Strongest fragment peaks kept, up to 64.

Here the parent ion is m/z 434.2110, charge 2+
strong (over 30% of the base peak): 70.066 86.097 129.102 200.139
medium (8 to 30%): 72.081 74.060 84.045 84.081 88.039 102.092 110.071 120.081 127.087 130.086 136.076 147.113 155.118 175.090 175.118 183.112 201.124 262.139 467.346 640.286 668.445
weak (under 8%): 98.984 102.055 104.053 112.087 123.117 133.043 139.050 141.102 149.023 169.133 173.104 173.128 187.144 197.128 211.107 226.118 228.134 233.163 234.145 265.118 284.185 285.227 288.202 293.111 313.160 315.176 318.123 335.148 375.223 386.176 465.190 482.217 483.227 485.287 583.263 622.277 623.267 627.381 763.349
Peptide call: NLGTFC[Carbamidomethyl]R (0.99)
Calculated monoisotopic mass: 866.4069 Da; Mass error: +0.7 ppm; Explained intensity: 36%; Cleavages seen: 5 of 6; Observed mass: 866.407 Da
Peak assignments: {"imm L/I": 86.10, "a2": 200.14, "imm F": 120.08, "y1": 175.12, "y5": 640.29, "imm T": 74.06, "y2-NH3": 318.12, "y3": 482.22, "b2": 228.13, "imm R-NH3": 112.09, "y4": 583.26, "y2": 335.15, "b2-NH3": 211.11, "imm C(cam)": 133.04, "y5-H2O": 622.28, "y3-NH3": 465.19}

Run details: Source species: Schistosoma mansoni. Sample details: material: male head; time: adult, 45 days after mouse infection; sex: male. Digestion was done with trypsin.